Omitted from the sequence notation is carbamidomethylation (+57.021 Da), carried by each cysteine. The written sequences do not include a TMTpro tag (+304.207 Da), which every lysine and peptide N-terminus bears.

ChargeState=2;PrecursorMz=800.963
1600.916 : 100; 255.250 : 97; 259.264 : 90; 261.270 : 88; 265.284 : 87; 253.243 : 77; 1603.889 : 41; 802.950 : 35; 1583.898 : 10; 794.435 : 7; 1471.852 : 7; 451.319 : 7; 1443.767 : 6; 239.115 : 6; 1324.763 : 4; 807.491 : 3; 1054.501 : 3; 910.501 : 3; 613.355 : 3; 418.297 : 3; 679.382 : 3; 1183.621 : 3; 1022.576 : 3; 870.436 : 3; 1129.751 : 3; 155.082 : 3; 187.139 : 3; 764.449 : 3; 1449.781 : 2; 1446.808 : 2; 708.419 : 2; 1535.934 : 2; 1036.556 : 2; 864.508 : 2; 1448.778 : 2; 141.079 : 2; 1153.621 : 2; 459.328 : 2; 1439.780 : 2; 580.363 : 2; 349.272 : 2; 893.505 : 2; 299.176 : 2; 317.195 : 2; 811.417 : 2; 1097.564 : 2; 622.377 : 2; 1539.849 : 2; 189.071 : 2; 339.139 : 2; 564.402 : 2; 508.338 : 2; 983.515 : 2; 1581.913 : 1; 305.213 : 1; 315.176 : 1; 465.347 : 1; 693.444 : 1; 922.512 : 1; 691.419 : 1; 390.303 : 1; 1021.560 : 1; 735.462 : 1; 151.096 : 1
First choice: LFNDVQEK (prob. 90%)
Molecular formula: C60[13C]14H119N13[15N]4O21
Calculated mass: 1599.9118 Da
Cleavages seen: 7 of 7
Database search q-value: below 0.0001
Source protein: RNA cytidine acetyltransferase (Nat10, G3GYY4)
Residues: 905-912
Organism: Cricetulus griseus
Ion assignments: 451.319: y1, 580.363: y2, 708.419: y3, 807.491: y4, 922.512: y5, 1036.556: y6, 1183.621: y7, 418.297: b1, 794.435: b4, 893.505: b5, 1021.560: b6, 390.303: a1, 1600.916: parent, 305.213: cleaved tag

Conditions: organism=Cricetulus griseus. Sample details: run type: fraction series; strain: CHO-K1 GS; material: cells; extract: tryptic peptides, high pH reversed-phase fraction; fraction: fraction 3. The peptides result from digestion with trypsin. For these measurements the instrument was timsTOF Pro.